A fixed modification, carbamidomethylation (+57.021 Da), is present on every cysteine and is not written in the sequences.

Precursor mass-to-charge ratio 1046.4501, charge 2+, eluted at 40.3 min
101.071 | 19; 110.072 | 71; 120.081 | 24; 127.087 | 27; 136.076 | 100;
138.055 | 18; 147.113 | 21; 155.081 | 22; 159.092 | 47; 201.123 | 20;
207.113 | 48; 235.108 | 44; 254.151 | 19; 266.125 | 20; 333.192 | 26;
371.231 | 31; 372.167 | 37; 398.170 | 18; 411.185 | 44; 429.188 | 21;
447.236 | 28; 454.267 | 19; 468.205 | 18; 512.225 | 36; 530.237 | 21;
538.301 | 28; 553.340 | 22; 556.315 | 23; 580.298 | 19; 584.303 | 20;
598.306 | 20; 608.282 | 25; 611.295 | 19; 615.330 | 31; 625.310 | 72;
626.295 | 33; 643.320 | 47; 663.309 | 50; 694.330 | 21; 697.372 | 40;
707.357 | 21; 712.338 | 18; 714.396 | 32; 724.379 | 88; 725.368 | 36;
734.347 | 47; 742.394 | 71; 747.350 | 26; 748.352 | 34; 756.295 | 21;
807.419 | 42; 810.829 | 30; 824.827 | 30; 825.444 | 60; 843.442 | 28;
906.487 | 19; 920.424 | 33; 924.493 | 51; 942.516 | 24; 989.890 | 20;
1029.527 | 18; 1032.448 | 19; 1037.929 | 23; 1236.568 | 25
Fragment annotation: 101.07 imm Q, 120.08 imm F, 136.08 imm Y, 147.11 y(1), 159.09 imm W, 207.11 a(2), 235.11 b(2), 333.19 y(2), 398.17 b(3), 447.24 y(3), 663.31 y(5), 734.35 y(6), 920.42 y(7), 1236.57 y(10)
ID: SFYTNNETSQWASENWK
Confidence: strong, 90%
Modified residues: none
Formula: C93H126N24O32
Backbone bonds with an ion: 9 of 16
Species: Saccharomyces cerevisiae
Stretches of unproven order: S1-F2, T4-E7, T8-Q10, S13-E14

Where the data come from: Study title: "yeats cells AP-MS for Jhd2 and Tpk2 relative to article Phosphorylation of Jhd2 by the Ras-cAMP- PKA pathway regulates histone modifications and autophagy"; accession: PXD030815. The sample derives from Saccharomyces cerevisiae. The study asks how glucose availability, via the Ras-cAMP-PKA pathway, regulates histone H3K4 trimethylation through phosphorylation of the demethylase Jhd2 by the PKA subunit Tpk2. Affinity purification-mass spectrometry of tagged Jhd2 and Tpk2 from yeast was used to find interacting proteins and to map Jhd2 phosphorylation sites (S321, S340). Yeast grown in YPD to OD600 1.0; bead-beater lysis; anti-FLAG or IgG bead pull-down of tagged bait; on-bead reduction, alkylation, trypsin digestion; C18 desalting; nanoLC (PepMap C18, 70 min gradient) on Q Exactive HF, DDA; Proteome Discoverer search with phosphosites. Sample details: material: affinity-purified protein complexes from cell lysate; medium: YPD rich medium; time: grown to OD600 1.0; extract: anti-FLAG or IgG bead affinity purification, on-bead trypsin digest. Cleavage enzyme: trypsin. MS/MS on Q Exactive HF, fragmentation by HCD.